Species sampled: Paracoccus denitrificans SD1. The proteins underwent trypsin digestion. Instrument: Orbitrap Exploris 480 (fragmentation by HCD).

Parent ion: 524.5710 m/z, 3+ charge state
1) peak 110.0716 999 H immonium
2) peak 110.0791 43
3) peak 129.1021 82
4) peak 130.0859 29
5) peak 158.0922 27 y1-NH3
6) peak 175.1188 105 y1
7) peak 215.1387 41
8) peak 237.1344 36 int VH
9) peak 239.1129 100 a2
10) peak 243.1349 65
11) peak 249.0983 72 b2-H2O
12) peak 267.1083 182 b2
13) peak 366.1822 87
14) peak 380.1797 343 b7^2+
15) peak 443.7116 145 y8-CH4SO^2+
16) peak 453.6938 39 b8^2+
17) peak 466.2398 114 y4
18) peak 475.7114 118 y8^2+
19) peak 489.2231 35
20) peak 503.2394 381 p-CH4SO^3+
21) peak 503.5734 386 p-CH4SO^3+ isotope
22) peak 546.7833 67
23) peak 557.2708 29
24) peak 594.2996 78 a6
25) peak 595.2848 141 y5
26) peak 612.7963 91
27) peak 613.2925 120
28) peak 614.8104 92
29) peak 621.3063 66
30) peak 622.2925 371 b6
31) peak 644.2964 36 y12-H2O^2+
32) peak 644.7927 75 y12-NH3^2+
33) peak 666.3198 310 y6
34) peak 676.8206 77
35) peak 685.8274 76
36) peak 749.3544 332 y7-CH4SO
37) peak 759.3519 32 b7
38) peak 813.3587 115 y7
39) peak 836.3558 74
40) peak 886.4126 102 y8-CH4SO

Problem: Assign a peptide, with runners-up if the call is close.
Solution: HEQGAVHM(+15.99)AEGYAR, 0.99

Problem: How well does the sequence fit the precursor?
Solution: The calculated m/z comes out at 524.5722, for an error of -2.2 ppm.

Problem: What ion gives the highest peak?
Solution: The annotation at m/z 110.0716 is H immonium, which stands for the immonium ion of histidine.

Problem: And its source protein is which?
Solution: Acetolactate synthase (Pden_2169, A1B417), residues 42 to 55.

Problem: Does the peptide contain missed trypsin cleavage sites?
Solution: No missed cleavages.